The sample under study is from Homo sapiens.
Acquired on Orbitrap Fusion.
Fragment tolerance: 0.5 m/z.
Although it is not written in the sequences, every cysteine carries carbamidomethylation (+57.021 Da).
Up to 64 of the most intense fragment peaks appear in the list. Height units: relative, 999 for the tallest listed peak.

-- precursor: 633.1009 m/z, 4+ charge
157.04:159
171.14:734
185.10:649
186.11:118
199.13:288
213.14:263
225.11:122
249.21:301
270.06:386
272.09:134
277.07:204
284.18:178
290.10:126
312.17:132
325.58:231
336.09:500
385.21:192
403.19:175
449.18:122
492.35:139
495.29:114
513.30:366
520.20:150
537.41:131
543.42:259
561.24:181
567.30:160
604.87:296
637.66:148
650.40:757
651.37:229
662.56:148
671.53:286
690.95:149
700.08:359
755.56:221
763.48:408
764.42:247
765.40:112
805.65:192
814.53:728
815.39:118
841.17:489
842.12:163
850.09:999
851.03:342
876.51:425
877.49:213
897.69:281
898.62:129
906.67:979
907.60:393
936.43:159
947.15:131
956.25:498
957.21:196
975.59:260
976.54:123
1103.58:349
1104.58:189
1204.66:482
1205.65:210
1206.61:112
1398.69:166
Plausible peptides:
#1 GDYLAVVLATQGHTQVLIHQLSR[+10.0083], 99%
Modifications: a heavy SILAC label on R23; Chemical formula: C106[13C]6H183N29[15N]4O33; Theoretical neutral mass: 2528.3739 Da; Bond coverage: 19 of 22; Organism: Homo sapiens; Order taken from the database: G1-Y3, T10-Q11
Interpreted peaks:
y1	185.10
b4 2+	225.11
y2	272.09
b3	336.09
y3	385.21
b4	449.18
y4-H2O	495.29
y4	513.30
b5	520.20
y14 3+ or y9-H2O 2+	543.42
y15 3+	567.30
y16 3+	604.87
y5	650.40
y5 isotope	651.37
y11 2+	671.53
y12-H2O 2+	690.95
y12 2+	700.08
y6	763.48
y6 isotope	764.42
y14-H2O 2+	805.65
y14 2+	814.53
y15 2+	850.09
y7	876.51
y7 isotope	877.49
y16-H2O 2+	897.69
y16 2+	906.67
y17-H2O 2+	947.15
y17 2+	956.25
y8	975.59
y8 isotope	976.54
y9	1103.58
y9 isotope	1104.58
y10	1204.66
y10 isotope	1205.65
y12	1398.69